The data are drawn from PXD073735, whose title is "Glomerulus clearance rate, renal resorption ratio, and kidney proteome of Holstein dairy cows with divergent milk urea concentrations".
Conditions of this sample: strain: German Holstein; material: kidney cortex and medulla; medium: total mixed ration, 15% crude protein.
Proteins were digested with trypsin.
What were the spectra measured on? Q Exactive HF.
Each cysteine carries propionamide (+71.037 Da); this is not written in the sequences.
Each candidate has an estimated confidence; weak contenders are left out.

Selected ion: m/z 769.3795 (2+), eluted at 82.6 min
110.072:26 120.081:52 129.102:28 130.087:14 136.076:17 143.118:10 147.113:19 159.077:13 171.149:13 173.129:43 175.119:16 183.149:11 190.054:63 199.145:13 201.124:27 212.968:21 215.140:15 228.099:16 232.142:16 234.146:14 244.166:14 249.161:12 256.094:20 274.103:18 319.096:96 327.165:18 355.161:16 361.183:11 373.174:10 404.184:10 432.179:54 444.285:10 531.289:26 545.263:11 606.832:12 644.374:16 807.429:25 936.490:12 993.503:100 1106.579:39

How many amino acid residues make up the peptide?
Residue count: 13.

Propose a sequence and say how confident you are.
[Acetyl]-M[Oxidation]ELLGEYIGLEGR
Estimated probability: 0.99
Alternatives: nothing close

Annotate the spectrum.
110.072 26 none
120.081 52 none
129.102 28 none
130.087 14 none
136.076 17 imm Y
143.118 10 none
147.113 19 none
159.077 13 none
171.149 13 none
173.129 43 none
175.119 16 y1
183.149 11 none
190.054 63 b1
199.145 13 none
201.124 27 none
212.968 21 none
215.140 15 none
228.099 16 none
232.142 16 y2
234.146 14 none
244.166 14 none
249.161 12 none
256.094 20 none
274.103 18 none
319.096 96 b2
327.165 18 none
355.161 16 none
361.183 11 y3
373.174 10 none
404.184 10 a3
432.179 54 b3
444.285 10 none
531.289 26 y5
545.263 11 b4
606.832 12 none
644.374 16 y6
807.429 25 y7
936.490 12 y8
993.503 100 y9
1106.579 39 y10

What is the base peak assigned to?
The ion y9 accounts for m/z 993.503: the last 9 residues (GEYIGLEGR), charge 1+.

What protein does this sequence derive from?
EKC/KEOPS complex subunit GON7 (GON7, P0C8B3), residues 1 to 13.

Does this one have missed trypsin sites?
No missed sites.